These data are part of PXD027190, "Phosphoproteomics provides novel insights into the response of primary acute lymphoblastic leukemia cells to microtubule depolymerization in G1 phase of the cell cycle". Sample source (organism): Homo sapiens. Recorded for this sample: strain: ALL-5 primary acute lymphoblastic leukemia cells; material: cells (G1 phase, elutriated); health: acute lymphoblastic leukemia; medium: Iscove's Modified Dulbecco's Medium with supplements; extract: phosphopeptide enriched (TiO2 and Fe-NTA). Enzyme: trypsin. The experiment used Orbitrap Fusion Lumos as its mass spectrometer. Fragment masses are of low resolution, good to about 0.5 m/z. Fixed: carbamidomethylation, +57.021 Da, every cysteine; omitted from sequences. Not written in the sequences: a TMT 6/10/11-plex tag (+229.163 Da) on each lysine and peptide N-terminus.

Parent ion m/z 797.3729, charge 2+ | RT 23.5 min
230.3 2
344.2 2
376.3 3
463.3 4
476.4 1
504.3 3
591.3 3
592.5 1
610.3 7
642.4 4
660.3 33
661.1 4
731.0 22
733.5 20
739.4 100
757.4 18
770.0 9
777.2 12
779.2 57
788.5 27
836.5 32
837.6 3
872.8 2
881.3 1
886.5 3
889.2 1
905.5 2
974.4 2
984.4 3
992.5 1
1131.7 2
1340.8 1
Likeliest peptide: NCSS[+79.9663]PEFSK (0.98)
Formula: C59[13C]8H107N14[15N]2O24PS
Monoisotopic mass: 1592.7312 Da
Mass error: +0.1 ppm
Intensity explained: 64%
Precursor neutral mass: 1592.731 Da
Fragment matches:
230.3 2 n/a
344.2 2 b1
376.3 3 y1
463.3 4 y2
476.4 1 n/a
504.3 3 b2
591.3 3 b3
592.5 1 n/a
610.3 7 y3
642.4 4 n/a
660.3 33 b4-H3PO4
661.1 4 b4-H3PO4 isotope
731.0 22 n/a
733.5 20 n/a
739.4 100 y4
757.4 18 b5-H3PO4
770.0 9 n/a
777.2 12 n/a
779.2 57 n/a
788.5 27 precursor-H2O²⁺
836.5 32 y5
837.6 3 y5 isotope
872.8 2 n/a
881.3 1 n/a
886.5 3 b6-H3PO4
889.2 1 n/a
905.5 2 y6-H3PO4
974.4 2 n/a
984.4 3 b6
992.5 1 y7-H3PO4
1131.7 2 n/a
1340.8 1 n/a